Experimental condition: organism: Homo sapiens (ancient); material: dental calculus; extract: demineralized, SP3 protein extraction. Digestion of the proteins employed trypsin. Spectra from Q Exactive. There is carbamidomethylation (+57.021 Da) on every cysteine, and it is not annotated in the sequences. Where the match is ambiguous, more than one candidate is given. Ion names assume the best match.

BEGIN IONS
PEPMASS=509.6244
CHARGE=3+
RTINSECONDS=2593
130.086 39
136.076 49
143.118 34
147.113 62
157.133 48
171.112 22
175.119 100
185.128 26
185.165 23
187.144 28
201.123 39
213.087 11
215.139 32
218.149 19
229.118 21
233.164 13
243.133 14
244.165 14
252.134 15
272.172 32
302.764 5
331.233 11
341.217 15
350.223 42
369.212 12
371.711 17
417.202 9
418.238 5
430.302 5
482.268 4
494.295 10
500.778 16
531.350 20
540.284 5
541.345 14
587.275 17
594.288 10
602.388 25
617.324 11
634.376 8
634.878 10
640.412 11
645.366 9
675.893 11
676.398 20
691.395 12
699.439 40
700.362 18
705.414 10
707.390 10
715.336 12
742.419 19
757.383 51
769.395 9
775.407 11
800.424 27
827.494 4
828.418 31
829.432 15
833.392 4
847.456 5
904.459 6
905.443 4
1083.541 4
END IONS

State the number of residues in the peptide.
It contains 15 residues.

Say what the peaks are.
y1 = 147.113, b7 = 757.383, y7(2+) = 350.223, y7 = 699.439, a2 = 201.123, y1-NH3 = 130.086, b8 = 828.418, a8 = 800.424, y6 = 602.388, b2 = 229.118, y5 = 531.350, y2 = 218.149, b6 = 700.362, y7-H2O(2+) = 341.217, PATV internal = 369.212, y3 = 331.233, y14(2+) = 707.390, y4 = 430.302, y9 = 827.494

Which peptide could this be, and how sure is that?
1. IN(deam)RVTDGAPATVLAK: 0.98